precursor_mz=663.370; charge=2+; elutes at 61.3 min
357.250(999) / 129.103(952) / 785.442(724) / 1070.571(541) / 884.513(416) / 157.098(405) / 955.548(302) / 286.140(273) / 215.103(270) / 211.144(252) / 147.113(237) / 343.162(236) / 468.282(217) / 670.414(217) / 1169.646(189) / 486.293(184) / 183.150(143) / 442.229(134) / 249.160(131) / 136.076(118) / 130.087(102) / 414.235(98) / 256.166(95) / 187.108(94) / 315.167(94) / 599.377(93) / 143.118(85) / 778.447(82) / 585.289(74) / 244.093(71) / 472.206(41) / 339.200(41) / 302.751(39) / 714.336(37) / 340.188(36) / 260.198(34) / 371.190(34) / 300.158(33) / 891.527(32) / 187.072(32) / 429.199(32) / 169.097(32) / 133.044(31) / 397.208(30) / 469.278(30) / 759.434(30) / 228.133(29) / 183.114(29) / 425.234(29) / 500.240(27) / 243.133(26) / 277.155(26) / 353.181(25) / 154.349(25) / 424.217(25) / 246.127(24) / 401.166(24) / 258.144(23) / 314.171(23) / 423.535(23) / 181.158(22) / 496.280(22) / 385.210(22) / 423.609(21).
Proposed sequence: GVVDAVN[+0.9840]ALEPIK (99%)
Formula: C59H100N14O20
Monoisotopic mass: 1324.7238 Da
Share of listed intensity explained: 83%
Organism: Drosophila melanogaster
Measured neutral mass: 1324.725 Da
Labelled peaks: 357.250 (y3) | 129.103 (a2) | 785.442 (y7) | 1070.571 (y10) | 884.513 (y8) | 157.098 (b2) | 955.548 (y9) | 286.140 (internal VDA) | 215.103 (internal VD) | 211.144 (internal PI) | 147.113 (y1) | 468.282 (y4-H2O) | 670.414 (y6) | 1169.646 (y11) | 486.293 (y4) | 183.150 (internal PI-CO) | 442.229 (b5) | 130.087 (y1-NH3) | 414.235 (a5) | 256.166 (b3) | 187.108 (internal VD-CO) | 599.377 (y5) | 340.188 (internal LEP) | 260.198 (y2) | 371.190 (b4) | 300.158 (internal N[+0.9840]AL) | 187.072 (internal DA) | 429.199 (internal N[+0.9840]ALE) | 243.133 (internal LE) | 353.181 (b4-H2O) | 424.217 (b5-H2O) | 401.166 (internal DAVN[+0.9840]) | 314.171 (internal VVD) | 385.210 (internal VVDA)

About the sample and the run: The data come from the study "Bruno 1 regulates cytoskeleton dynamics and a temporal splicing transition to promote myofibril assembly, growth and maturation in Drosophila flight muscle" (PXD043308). The sample was prepared from Drosophila melanogaster. Recorded for this sample: material: flight muscle. Enzymatic digestion was performed using trypsin. Mass spectrometer: Q Exactive HF. Fragmentation method: HCD.